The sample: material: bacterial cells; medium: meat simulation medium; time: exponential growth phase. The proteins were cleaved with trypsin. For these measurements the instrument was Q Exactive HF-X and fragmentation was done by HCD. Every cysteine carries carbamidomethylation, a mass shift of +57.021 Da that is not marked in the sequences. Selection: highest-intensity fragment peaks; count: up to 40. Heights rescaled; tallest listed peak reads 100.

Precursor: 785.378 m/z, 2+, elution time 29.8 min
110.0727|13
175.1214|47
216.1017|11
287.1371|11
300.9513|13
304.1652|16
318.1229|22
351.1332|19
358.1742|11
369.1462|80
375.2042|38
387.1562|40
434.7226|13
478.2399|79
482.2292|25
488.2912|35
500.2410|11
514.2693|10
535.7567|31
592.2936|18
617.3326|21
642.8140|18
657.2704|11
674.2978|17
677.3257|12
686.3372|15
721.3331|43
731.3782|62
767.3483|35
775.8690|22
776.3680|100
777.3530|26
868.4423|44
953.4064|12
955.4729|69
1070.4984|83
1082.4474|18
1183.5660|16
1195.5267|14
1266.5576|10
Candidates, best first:
1. (pyro)-QSSTLDSHNELAER (high)
PTMs: cyclisation to pyroglutamate on the N-terminus
Calculated mass: 1568.7067 Da
Bonds covered: 12 of 13
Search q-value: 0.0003
Source protein: Large ribosomal subunit assembly factor BipA (typA, A0A2R8A0V0)
Location: 30-43
Taxon: Carnobacterium divergens
Peaks accounted for: 175.12 = y1, 304.17 = y2, 375.20 = y3, 488.29 = y4, 617.33 = y5, 731.38 = y6, 868.44 = y7, 434.72 = y7^2, 955.47 = y8, 478.24 = y8^2, 1070.50 = y9, 535.76 = y9^2, 592.29 = y10^2, 642.81 = y11^2, 686.34 = y12^2, 387.16 = b4, 500.24 = b5, 953.41 = b9, 1082.45 = b10, 1195.53 = b11, 287.14 = y2-17, 358.17 = y3-17, 677.33 = y12-18^2, 721.33 = y13-17^2, 369.15 = b4-18, 482.23 = b5-18, 776.37 = precursor-18^2, 110.07 = Imm-H